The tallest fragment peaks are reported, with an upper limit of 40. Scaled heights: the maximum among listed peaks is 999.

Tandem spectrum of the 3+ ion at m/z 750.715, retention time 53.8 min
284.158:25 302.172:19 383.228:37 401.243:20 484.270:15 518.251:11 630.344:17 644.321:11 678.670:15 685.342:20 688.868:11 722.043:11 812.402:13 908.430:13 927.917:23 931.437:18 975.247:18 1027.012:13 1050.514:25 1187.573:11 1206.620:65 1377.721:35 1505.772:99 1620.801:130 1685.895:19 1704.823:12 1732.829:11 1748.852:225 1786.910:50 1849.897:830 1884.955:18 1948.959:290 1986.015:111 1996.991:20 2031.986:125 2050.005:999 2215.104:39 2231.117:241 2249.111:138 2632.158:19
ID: SITVTQDEGIRPSTTM[Oxidation]EGLAK
Match confidence: 0.99
Mods: oxidation on M16
Molecular formula: C93H160N26O36S
Bonds covered: 10 of 20
Protein: 3-ketoacyl-CoA thiolase, peroxisomal (ACAA1, P09110)
Protein's organism: Homo sapiens
Measured neutral mass: 2249.123 Da
Marked peaks: 284.158 b3-H2O | 302.172 b3 | 383.228 b4-H2O | 401.243 b4 | 484.270 b5-H2O | 630.344 b6 | 688.868 y13^2 | 931.437 b9 | 1050.514 y10 | 1206.620 y11 | 1505.772 y14 | 1620.801 y15 | 1748.852 y16 | 1849.897 y17 | 1948.959 y18 | 1986.015 y19-CH4SO | 2031.986 y19-H2O | 2050.005 y19

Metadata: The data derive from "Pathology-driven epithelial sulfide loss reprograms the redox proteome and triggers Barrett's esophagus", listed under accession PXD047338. The sample originates from Homo sapiens. Experimental condition: material: esophageal biopsy. The protease here was trypsin. Acquired on timsTOF Pro 2.